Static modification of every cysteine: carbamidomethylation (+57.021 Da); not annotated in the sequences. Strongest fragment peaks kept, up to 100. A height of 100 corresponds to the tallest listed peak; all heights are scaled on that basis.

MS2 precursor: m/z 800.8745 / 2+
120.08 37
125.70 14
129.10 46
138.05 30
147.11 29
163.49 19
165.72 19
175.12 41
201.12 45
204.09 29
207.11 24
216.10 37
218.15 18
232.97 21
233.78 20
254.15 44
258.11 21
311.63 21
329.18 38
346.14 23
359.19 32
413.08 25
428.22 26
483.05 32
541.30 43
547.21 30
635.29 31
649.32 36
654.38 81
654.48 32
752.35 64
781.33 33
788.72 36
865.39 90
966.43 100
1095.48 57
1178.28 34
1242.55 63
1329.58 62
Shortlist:
* ASLSFETSESSQEAK (prob. 99%)
Precursor mass error: +5.0 ppm; Intensity explained: 53%; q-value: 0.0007; Precursor neutral mass: 1599.734 Da; Stretches of unproven order: A1-L3, S8-E9, S10-E13
Ion assignments: 120.08 (immonium F), 129.10 (y1-H2O+), 147.11 (y1+), 201.12 (y2-NH3+), 216.10 (internal-SQ), 218.15 (y2+), 254.15 (b3-H2O+), 258.11 (internal-QE), 329.18 (y3-H2O+), 359.19 (b4+), 635.29 (b6+), 649.32 (y6+), 865.39 (y8+), 966.43 (y9+), 1095.48 (y10+), 1242.55 (y11+), 1329.58 (y12+)

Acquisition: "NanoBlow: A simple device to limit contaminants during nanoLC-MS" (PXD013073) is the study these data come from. The specimen is from Mus musculus. Recorded for this sample: material: brain tryptic digest; dose: 100 ng peptide injected. Digestion protease: trypsin. For these measurements the instrument was Q Exactive and fragmentation was done by HCD.